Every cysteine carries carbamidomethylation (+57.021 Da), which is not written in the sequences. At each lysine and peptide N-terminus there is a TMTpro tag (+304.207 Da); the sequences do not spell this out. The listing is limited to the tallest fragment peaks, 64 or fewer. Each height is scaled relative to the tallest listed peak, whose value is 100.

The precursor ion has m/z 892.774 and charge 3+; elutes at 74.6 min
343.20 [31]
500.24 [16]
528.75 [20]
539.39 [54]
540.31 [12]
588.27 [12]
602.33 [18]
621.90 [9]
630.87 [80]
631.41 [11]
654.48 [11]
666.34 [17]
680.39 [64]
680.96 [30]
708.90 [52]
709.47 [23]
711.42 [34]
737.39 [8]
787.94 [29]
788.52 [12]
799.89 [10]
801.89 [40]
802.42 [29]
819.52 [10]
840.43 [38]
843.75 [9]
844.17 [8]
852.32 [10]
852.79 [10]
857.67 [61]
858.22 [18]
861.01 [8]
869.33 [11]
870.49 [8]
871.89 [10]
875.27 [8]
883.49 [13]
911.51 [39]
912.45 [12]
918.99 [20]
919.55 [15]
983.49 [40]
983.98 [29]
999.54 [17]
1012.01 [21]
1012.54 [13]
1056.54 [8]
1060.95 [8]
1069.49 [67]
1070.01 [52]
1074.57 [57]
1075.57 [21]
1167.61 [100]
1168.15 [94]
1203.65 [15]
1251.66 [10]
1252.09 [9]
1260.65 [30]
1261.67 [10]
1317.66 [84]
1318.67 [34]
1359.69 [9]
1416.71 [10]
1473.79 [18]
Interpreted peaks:
343.20	y3 +PAR
539.39	y5 +PV
654.48	y6 +D
711.42	y7 +G
840.43	y8 +E
911.51	y9 +A
1074.57	y10 +Y
1317.66	y12 +GW
1473.79	y14 +GV
737.39	y14^2+
999.54	b7
500.24	b7^2+
1203.65	b9 +GF
602.33	b9^2+
1359.69	b11 +GV
680.39	b11^2+
801.89	b13^2+ +GW
883.49	b14^2+ +Y
918.99	b15^2+ +A
983.49	b16^2+ +E
1012.01	b17^2+ +G
1069.49	b18^2+ +D
1167.61	b20^2+ +PV
1251.66	b22^2+ +PA
621.90	y11-H2O^2+ or b10-H2O^2+
630.87	y11^2+ or b10^2+
708.90	y13^2+ or b12^2+
1260.65	y11 or b10
1416.71	y13 or b12
540.31	y5 isotope
912.45	y9 isotope
1075.57	y10 isotope
1318.67	y12 isotope
Candidate peptides: {"HGTVNADGFGVGWYAEGDPVPAR": "99%"}
Explained intensity: 64%
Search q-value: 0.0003
Organism: Streptomyces formicae

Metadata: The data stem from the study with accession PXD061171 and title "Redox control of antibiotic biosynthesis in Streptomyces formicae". Material from Streptomyces formicae was analysed. Conditions of this sample: material: whole-cell biomass; medium: SFM agar; time: 5 days growth. For digestion, trypsin was used. The fragmentation method was CID, and the measurements were made on Orbitrap Eclipse. Low-resolution MS/MS; allow 0.5 m/z on fragment masses.